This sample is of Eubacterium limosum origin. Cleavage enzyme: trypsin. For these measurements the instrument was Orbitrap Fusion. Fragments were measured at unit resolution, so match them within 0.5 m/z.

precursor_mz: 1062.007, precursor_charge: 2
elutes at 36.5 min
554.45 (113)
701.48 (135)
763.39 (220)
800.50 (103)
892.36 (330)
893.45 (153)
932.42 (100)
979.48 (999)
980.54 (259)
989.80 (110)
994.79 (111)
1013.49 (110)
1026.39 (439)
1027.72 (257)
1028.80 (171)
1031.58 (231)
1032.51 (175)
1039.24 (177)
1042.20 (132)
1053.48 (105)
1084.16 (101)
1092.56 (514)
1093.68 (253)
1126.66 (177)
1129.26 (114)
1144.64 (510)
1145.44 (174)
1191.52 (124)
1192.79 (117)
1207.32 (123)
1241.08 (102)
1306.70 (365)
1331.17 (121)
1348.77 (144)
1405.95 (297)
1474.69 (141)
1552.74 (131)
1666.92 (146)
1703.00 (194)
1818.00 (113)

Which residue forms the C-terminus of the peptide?
Arginine, written R.

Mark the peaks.
763.39 y6
892.36 y7
979.48 y8
1092.56 y9
1191.52 y10
1306.70 y11
1552.74 y13
1666.92 y14
1026.39 y18^2
932.42 b9
1031.58 b10
1144.64 b11
1474.69 b14
1703.00 b16
1818.00 b17
554.45 b6-NH3
701.48 b7-NH3
800.50 b8-NH3
1013.49 b10-H2O
1126.66 b11-H2O
893.45 y7 iso1
980.54 y8 iso1
1032.51 b10 iso1
1093.68 y9 iso1
1145.44 b11 iso1

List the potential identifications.
AGQLSNFVDVLSENDIDMR [99%]

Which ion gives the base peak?
The peak at m/z 979.48 comes from y8, that is, the last 8 residues (SENDIDMR), charge 1+.

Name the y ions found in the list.
y6, y7, y8, y9, y10, y11, y13, y14 and y18.

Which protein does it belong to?
Acetolactate synthase (B2M23_11520, A0A6N3FA18), residues 14 to 32.

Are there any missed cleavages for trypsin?
Missed sites: 0.